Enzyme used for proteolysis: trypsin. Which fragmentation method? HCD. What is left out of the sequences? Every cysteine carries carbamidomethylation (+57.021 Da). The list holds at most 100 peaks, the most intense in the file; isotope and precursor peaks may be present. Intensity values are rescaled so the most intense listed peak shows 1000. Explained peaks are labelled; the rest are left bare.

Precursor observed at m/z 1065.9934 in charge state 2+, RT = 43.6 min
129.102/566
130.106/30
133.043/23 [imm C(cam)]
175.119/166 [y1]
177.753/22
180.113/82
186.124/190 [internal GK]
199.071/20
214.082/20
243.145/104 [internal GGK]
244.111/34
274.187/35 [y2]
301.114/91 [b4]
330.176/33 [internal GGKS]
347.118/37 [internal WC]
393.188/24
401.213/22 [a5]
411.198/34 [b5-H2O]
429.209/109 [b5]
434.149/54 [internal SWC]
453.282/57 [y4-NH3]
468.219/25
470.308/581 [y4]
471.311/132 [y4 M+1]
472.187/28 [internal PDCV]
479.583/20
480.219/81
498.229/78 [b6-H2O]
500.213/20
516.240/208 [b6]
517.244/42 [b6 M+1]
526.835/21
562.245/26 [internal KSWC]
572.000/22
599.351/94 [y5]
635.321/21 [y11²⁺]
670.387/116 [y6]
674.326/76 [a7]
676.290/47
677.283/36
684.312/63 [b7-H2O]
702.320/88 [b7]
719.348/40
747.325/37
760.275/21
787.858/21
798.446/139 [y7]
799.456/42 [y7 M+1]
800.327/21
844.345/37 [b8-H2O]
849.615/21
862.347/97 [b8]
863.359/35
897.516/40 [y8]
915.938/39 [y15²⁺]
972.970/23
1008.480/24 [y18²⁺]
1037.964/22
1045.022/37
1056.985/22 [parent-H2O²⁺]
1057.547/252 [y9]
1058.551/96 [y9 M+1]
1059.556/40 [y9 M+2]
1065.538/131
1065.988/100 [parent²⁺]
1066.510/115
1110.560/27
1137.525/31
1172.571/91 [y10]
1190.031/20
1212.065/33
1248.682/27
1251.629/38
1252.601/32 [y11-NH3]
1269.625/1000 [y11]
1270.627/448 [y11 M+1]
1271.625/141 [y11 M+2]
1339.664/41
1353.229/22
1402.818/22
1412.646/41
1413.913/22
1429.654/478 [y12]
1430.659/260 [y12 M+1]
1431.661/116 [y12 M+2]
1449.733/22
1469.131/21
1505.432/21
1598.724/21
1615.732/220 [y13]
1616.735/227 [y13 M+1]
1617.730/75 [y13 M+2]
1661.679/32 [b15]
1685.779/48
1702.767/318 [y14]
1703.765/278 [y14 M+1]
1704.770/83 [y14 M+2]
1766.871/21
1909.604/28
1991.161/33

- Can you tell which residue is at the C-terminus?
  It is arginine (R).

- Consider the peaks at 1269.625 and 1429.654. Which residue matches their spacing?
  That is a gap of 160.029, so it matches cysteine (C) with carbamidomethylation (residue mass 160.031).

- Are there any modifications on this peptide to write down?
  No modifications to list.

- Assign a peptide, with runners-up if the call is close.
  * DAGGKSWCPDCVQAEPVVR	very high, 99%

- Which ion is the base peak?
  Peak at m/z 1269.625, assigned y11: the last 11 residues (PDCVQAEPVVR), charge 1+.

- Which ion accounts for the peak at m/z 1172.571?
  m/z 1172.571, ion y10, the last 10 residues (DCVQAEPVVR), charge 1+.